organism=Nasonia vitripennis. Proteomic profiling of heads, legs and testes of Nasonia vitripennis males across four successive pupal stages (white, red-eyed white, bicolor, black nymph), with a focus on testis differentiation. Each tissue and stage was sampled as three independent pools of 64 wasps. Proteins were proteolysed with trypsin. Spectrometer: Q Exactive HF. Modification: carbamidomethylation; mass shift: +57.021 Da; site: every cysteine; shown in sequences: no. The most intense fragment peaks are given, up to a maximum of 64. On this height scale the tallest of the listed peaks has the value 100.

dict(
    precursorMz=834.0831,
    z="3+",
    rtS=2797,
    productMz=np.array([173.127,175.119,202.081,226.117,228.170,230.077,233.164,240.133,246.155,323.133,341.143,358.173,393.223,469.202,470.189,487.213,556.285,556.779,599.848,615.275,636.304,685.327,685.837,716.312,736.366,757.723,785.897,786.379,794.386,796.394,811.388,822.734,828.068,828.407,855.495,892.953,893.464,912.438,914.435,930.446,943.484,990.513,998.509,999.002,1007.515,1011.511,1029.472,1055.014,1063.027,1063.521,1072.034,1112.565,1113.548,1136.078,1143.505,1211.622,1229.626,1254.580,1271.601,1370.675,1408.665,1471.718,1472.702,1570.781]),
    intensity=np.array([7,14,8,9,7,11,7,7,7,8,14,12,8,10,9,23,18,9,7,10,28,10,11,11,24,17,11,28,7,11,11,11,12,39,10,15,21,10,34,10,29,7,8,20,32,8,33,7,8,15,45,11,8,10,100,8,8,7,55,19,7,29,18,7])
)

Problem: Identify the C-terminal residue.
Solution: That is arginine (R).

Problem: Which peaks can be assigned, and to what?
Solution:
ion	m/z
y1+	175.12
a2+	202.08
internal VK	228.17
b2+	230.08
y2+	246.16
b3-NH3+	341.14
b3+	358.17
y3+	393.22
b4-H2O+	469.20
b4-NH3+	470.19
b4+	487.21
y4+	556.29
b10-H2O++	556.78
b5+	615.28
y10++	636.30
y5+	685.33
y11++	685.84
b6+	716.31
y12++	736.37
y19+++	757.72
y13++	785.90
y6+	786.38
b7-H2O+	811.39
prec-H2O+++	828.07
prec-NH3+++	828.41
y15++	892.95
b8-H2O+	912.44
y7+	914.44
b8+	930.45
y16++	943.48
y17-H2O++	998.51
y17-NH3++	999.00
y17++	1007.52
b9-H2O+	1011.51
y8+	1029.47
y18-H2O++	1063.03
y18-NH3++	1063.52
y18++	1072.03
b10-H2O+	1112.57
b10-NH3+	1113.55
y19++	1136.08
y9+	1143.51
b11-H2O+	1211.62
b11+	1229.63
y10-NH3+	1254.58
y10+	1271.60
y11+	1370.68
y12+	1471.72
y13+	1570.78

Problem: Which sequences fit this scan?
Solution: NDKEQTLTVTVKNDQTEYFAR 99%